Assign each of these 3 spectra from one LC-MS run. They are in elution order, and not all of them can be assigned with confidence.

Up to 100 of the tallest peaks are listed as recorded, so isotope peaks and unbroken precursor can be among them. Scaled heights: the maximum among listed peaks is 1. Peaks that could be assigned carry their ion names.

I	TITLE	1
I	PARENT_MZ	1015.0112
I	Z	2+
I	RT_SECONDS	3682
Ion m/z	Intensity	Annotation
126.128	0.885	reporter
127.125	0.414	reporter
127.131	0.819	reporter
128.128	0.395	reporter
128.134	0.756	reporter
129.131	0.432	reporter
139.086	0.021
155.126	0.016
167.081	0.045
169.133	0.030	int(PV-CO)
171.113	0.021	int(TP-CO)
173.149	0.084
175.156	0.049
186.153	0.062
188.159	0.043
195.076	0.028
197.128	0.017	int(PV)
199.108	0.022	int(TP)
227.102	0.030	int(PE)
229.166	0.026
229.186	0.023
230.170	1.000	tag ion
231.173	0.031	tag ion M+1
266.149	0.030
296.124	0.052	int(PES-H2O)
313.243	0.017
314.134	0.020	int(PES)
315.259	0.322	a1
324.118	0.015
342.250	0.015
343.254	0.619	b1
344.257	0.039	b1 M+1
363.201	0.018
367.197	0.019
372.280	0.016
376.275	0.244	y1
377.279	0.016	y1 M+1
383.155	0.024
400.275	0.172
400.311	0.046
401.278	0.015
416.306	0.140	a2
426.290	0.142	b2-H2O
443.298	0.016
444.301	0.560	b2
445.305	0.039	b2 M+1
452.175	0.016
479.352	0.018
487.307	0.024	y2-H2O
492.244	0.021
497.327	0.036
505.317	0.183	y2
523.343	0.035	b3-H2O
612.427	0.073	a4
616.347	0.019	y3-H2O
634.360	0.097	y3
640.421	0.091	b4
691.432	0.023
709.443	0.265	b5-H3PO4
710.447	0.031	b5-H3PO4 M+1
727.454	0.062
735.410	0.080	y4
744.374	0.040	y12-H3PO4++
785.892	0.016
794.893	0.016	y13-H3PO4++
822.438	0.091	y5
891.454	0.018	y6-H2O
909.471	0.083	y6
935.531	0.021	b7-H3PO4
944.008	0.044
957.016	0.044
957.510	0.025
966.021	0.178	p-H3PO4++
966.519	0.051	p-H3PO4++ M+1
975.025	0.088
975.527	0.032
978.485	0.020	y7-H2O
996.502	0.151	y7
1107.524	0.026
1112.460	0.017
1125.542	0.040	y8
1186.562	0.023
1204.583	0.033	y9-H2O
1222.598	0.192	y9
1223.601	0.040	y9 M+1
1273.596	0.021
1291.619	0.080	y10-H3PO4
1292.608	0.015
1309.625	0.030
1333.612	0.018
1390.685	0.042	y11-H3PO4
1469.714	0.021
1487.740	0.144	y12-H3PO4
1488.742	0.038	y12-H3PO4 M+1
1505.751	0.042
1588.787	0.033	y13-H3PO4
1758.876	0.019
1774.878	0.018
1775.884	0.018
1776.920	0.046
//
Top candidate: (tmt)-LTPVS(ph)PESSSTEEK(tmt) [99%]
PTMs: a TMT 6/10/11-plex tag on the N-terminus, phosphorylation on S5 and a TMT 6/10/11-plex tag on K14; Share of listed intensity explained: 86%

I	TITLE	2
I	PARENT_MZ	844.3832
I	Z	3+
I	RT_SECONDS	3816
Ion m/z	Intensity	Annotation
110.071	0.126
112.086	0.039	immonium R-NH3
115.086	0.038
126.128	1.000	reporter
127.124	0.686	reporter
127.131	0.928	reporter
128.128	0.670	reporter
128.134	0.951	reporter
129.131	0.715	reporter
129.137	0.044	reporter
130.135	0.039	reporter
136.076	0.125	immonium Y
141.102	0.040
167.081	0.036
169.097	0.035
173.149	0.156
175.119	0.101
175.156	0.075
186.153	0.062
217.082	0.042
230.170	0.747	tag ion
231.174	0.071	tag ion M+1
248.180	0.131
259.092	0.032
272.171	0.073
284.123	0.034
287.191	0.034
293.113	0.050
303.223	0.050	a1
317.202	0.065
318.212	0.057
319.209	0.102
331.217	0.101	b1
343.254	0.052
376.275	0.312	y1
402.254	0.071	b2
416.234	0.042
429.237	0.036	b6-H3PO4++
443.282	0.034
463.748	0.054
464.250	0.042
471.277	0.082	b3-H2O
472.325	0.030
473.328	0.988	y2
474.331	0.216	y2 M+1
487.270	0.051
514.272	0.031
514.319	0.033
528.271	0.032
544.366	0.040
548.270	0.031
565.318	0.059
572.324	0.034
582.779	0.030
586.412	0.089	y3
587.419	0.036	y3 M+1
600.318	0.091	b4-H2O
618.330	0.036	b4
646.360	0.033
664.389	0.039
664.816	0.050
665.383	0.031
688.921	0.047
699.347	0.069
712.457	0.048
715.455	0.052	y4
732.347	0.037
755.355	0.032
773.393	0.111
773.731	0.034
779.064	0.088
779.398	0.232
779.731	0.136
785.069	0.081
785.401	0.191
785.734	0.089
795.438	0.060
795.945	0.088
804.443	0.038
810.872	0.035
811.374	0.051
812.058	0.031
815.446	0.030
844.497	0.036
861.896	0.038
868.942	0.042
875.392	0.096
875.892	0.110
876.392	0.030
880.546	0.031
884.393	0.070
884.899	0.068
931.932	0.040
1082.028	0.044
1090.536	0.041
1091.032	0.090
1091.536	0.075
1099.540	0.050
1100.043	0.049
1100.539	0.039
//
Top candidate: (tmt)-TASET(ph)RSEGSEY(ph)EEIPK(tmt) [30%] / (tmt)-TASET(ph)RSEGS(ph)EYEEIPK(tmt) [30%] / (tmt)-TASET(ph)RS(ph)EGSEYEEIPK(tmt) [25%] / (tmt)-TASETRSEGS(ph)EY(ph)EEIPK(tmt) [5%]
The doubt is over which residue is modified.

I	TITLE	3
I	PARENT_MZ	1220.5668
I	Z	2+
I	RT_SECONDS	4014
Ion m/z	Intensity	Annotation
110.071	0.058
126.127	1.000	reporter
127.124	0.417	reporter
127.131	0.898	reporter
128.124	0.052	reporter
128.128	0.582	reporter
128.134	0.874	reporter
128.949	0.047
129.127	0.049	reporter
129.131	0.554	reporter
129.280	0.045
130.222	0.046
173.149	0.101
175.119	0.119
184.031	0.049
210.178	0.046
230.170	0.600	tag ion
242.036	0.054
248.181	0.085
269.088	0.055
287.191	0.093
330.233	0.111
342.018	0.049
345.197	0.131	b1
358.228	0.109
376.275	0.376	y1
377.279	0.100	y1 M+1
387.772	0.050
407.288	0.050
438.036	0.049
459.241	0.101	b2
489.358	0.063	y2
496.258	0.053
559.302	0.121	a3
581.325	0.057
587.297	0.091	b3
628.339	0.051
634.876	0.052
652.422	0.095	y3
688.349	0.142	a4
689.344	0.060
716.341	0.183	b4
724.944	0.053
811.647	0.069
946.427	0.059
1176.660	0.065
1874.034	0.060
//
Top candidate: (tmt)-DNQESS(ph)DAELSSSEYIK(tmt) [30%] / (tmt)-DNQES(ph)SDAELSSSEYIK(tmt) [25%] / (tmt)-DNQESSDAELS(ph)SSEYIK(tmt) [10%] / (tmt)-DNQESSDAELSS(ph)SEYIK(tmt) [10%]
The doubt is over which residue is modified.

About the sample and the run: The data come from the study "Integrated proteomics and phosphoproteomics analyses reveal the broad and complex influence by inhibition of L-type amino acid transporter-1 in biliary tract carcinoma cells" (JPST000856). The sample derives from Homo sapiens. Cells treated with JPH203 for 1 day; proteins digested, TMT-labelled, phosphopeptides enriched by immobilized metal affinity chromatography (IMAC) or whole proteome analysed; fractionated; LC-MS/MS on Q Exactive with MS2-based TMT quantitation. The sample: strain: HuCCT1; material: biliary tract cancer cells; extract: IMAC phosphopeptide enrichment. The proteins underwent trypsin digestion. Note that the instrument was Q Exactive.